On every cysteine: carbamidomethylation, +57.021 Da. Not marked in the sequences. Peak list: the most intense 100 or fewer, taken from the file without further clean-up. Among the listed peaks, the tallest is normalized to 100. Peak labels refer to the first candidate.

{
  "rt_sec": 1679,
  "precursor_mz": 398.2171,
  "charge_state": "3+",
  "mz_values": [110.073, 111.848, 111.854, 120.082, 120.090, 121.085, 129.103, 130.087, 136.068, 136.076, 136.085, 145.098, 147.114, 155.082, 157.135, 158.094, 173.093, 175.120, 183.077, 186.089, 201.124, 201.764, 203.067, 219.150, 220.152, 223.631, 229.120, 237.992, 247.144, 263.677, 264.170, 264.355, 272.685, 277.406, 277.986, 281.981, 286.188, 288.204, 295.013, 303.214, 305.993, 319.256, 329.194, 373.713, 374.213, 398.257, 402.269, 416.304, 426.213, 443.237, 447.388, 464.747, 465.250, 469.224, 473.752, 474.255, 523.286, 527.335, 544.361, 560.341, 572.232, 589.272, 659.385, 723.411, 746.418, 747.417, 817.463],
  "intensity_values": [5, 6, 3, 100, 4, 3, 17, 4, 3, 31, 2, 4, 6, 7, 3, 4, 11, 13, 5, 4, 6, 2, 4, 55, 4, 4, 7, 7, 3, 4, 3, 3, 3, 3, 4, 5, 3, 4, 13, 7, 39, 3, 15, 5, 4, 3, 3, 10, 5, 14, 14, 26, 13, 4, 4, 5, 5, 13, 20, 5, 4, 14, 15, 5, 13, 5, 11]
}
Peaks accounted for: 147.11 is y1 | 303.21 is y2 | 416.30 is y3 | 544.36 is y4 | 272.69 is y4 2+ | 659.39 is y5 | 746.42 is y6 | 373.71 is y6 2+ | 817.46 is y7 | 473.75 is y8 2+ | 523.29 is y9 2+ | 247.14 is b2 | 129.10 is y1-H2O | 130.09 is y1-NH3 | 286.19 is y2-NH3 | 527.34 is y4-NH3 | 264.17 is y4-NH3 2+ | 464.75 is y8-H2O 2+ | 219.15 is a2 | 201.12 is VE-CO internal | 203.07 is SD internal | 229.12 is VE internal | 120.08 is imm(F) | 121.09 is imm(F) M+1 | 220.15 is a2 M+1 | 374.21 is y6 2+ M+1 | 465.25 is y8-H2O 2+ M+1 | 747.42 is y6 M+1
Candidate: FVEASDQIRK
Reliability: near certain, 99%
Theoretical neutral mass: 1191.6248 Da | Matched intensity: 56% | Backbone bonds with an ion: 9 of 9 | From protein: Serpin B10 (SERPINB10, P48595) | Species: Homo sapiens | Measured neutral mass: 1191.629 Da

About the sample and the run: Source species: Homo sapiens. Fragmented using HCD.